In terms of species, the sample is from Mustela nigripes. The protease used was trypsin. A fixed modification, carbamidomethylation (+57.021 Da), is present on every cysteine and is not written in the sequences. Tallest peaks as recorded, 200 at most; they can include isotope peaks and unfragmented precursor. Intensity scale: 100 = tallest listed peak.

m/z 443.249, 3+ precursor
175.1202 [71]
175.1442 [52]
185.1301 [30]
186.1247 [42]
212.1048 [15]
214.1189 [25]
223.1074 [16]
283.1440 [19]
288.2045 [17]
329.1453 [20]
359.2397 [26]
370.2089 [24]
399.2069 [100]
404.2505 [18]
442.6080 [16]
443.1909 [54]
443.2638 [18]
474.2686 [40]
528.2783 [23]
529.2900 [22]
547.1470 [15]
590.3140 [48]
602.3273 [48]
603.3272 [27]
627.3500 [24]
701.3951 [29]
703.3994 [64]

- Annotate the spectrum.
  175.1202	y1
288.2045	y2
359.2397	y3
474.2686	y4
602.3273	y5
701.3951	y6
529.2900	y9^2+
528.2783	b5
627.3500	b6
329.1453	AEQ internal
603.3272	y5 iso1

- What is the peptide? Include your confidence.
  1. KAAEQVVQDALR (confidence 99%)

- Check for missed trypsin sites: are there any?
  Yes, 1: after K1.

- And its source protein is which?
  Huntingtin-interacting protein 1 (HIP1, A0A8U0N0I3, Mustela putorius), residues 629 to 640.

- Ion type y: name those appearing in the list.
  y1, y2, y3, y4, y5, y6 and y9.

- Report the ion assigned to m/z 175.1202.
  Ion: y1. m/z: 175.1202. Corresponds to the last residue (R), charge 1+.